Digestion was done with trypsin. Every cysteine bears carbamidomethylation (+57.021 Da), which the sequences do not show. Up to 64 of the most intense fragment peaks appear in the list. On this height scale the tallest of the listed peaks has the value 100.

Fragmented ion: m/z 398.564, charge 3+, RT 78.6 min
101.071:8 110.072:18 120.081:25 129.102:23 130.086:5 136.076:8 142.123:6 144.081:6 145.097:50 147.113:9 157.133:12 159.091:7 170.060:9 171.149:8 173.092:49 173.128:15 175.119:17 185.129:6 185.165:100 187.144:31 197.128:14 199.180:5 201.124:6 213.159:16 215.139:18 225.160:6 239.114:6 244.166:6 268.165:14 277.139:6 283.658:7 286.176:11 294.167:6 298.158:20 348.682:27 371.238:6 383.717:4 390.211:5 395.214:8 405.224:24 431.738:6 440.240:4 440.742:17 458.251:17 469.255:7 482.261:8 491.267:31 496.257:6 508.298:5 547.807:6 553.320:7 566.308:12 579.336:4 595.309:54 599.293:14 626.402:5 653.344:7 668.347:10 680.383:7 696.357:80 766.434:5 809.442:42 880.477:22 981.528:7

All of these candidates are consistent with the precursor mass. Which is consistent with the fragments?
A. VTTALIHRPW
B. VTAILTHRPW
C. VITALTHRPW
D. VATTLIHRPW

C. b and y ions matched in the spectrum: 5 for A, 9 for B, 13 for C and 4 for D.

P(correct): 99%
Ion assignments: 110.07 [immonium H], 145.10 [int(TA-CO)], 157.13 [int(AL-CO)], 159.09 [immonium W], 173.09 [int(TA)], 185.13 [int(AL)], 185.17 [a2], 187.14 [int(IT-CO)], 197.13 [int(IT-H2O)], 213.16 [b2], 215.14 [int(IT)], 239.11 [int(TH)], 268.17 [int(ITA-H2O)], 286.18 [int(ITA)], 294.17 [y7³⁺], 298.16 [y4²⁺], 348.68 [y5²⁺], 395.21 [int(THR)], 405.22 [y6²⁺], 431.74 [y7-H2O²⁺], 440.24 [y3-H2O], 440.74 [y7²⁺], 458.25 [y3], 482.26 [y8-H2O²⁺], 491.27 [y8²⁺], 508.30 [int(LTHR)], 547.81 [y9²⁺], 595.31 [y4], 696.36 [y5], 809.44 [y6], 880.48 [y7], 981.53 [y8]